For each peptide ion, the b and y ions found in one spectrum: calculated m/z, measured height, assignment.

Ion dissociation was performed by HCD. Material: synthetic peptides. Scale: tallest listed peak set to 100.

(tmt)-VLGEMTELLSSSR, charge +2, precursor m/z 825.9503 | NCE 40
175.119 <47> y(1)
262.151 <13> y(2)
329.239 <100> b(1)
349.183 <11> y(3)
436.215 <15> y(4)
442.323 <33> b(2)
499.344 <18> b(3)
549.299 <12> y(5)
628.387 <56> b(4)
662.383 <35> y(6)
759.427 <30> b(5)
791.426 <8> y(7)
860.475 <23> b(6)
892.473 <10> y(8)
989.518 <54> b(7)
1023.514 <19> y(9)
1102.602 <16> b(8)
1152.557 <6> y(10)
1209.578 <27> y(11)
1215.686 <4> b(9)
1322.662 <34> y(12)

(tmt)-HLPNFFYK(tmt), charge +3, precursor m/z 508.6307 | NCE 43
240.660 <5> b(2)^2
289.187 <6> b(3)^2
346.208 <28> b(4)^2
367.229 <100> b(1)
376.276 <53> y(1)
419.742 <4> b(5)^2
480.313 <91> b(2)
539.339 <65> y(2)
686.407 <16> y(3)
691.409 <18> b(4)
833.476 <3> y(4)
838.477 <2> b(5)
947.519 <1> y(5)

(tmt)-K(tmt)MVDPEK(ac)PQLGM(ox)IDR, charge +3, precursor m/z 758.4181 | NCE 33
175.119 <5> y(1)
294.218 <2> b(1)^2
359.738 <3> b(2)^2
409.272 <5> b(3)^2
466.786 <100> b(4)^2
473.245 <3> y(8)^2
579.833 <6> b(6)^2
587.428 <1> b(1)
607.287 <2> y(5)
664.886 <14> b(7)^2
720.371 <2> y(6)
777.442 <3> b(9)^2
932.564 <6> b(4)
945.482 <5> y(8)
1158.659 <2> b(6)
1328.765 <2> b(7)
1341.683 <5> y(11)

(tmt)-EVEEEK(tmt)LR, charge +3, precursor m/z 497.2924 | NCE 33
175.119 <70> y(1)
288.203 <6> y(2)
323.234 <28> y(3)^2
359.213 <14> b(1)
387.755 <41> y(4)^2
452.277 <44> y(5)^2
458.281 <14> b(2)
566.332 <23> y(7)^2
587.324 <43> b(3)
601.837 <100> b(6)^2
658.379 <68> b(7)^2
716.366 <32> b(4)
845.409 <15> b(5)

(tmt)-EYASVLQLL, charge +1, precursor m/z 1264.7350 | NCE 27
359.213 <11> b(1)
373.245 <2> y(3)
522.276 <15> b(2)
593.313 <27> b(3)
680.345 <33> b(4)
779.414 <84> b(5)
892.498 <98> b(6)
906.529 <3> y(8)
1020.556 <100> b(7)
1133.640 <93> b(8)

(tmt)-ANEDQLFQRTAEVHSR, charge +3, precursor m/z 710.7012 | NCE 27
175.119 <46> y(1)
262.151 <10> y(2)
301.207 <15> b(1)
399.210 <10> y(3)
415.250 <8> b(2)
478.257 <3> y(8)^2
498.278 <28> y(4)
542.286 <10> y(9)^2
544.293 <13> b(3)
615.821 <3> y(10)^2
627.321 <5> y(5)
659.320 <74> b(4)
666.349 <13> b(9)^2
698.358 <15> y(6)
716.873 <3> b(10)^2
736.392 <100> y(12)^2
752.391 <8> b(11)^2
787.378 <44> b(5)
793.905 <13> y(13)^2
799.406 <28> y(7)
816.913 <69> b(12)^2
866.447 <33> b(13)^2
900.462 <28> b(6)
915.448 <10> y(15)^2
934.976 <13> b(14)^2
955.507 <3> y(8)
978.492 <31> b(15)^2
1047.531 <15> b(7)
1083.565 <5> y(9)

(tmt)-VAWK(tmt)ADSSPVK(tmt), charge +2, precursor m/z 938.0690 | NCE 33
329.239 <42> b(1)
376.276 <97> y(1)
400.276 <35> b(2)
565.342 <24> b(6)^2
572.397 <72> y(3)
586.355 <21> b(3)
645.395 <9> y(8)^2
652.374 <8> b(8)^2
659.429 <19> y(4)
738.435 <30> y(9)^2
746.461 <100> y(5)
750.435 <28> b(10)^2
773.953 <55> y(10)^2
861.488 <27> y(6)
932.525 <37> y(7)
943.613 <32> b(4)
1014.650 <17> b(5)
1129.677 <80> b(6)
1216.709 <6> b(7)
1289.783 <17> y(8)
1303.741 <19> b(8)
1475.862 <8> y(9)
1546.899 <18> y(10)

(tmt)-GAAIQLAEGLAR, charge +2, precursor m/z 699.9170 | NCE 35
246.156 <10> y(2)
287.192 <25> b(1)
358.229 <48> b(2)
416.262 <100> y(4)
429.266 <69> b(3)
521.306 <14> y(10)^2
542.350 <59> b(4)
545.304 <9> y(5)
616.341 <22> y(6)
670.409 <95> b(5)
729.425 <40> y(7)
783.493 <59> b(6)
854.530 <44> b(7)
857.484 <46> y(8)
970.568 <41> y(9)
983.572 <52> b(8)
1040.594 <42> b(9)
1041.605 <47> y(10)
1112.642 <18> y(11)
1153.678 <18> b(10)
1224.715 <26> b(11)

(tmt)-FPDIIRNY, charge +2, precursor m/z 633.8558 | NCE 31
182.081 <2> y(1)
296.124 <5> y(2)
377.239 <53> b(1)
445.740 <2> y(7)^2
452.225 <4> y(3)
474.291 <1> b(2)
486.297 <28> b(6)^2
543.319 <17> b(7)^2
565.309 <3> y(4)
589.318 <79> b(3)
678.393 <79> y(5)
702.402 <37> b(4)
793.420 <3> y(6)
815.486 <21> b(5)
890.473 <100> y(7)

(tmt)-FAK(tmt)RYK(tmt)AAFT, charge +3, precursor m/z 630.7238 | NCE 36
120.066 <19> y(1)
267.134 <25> y(2)
377.239 <83> b(1)
403.270 <29> b(3)^2
448.276 <25> b(2)
481.321 <100> b(4)^2
562.853 <31> b(5)^2
721.948 <31> y(8)^2
757.466 <65> y(9)^2
766.466 <27> y(5)
777.000 <19> b(7)^2
812.519 <50> b(8)^2
929.529 <54> y(6)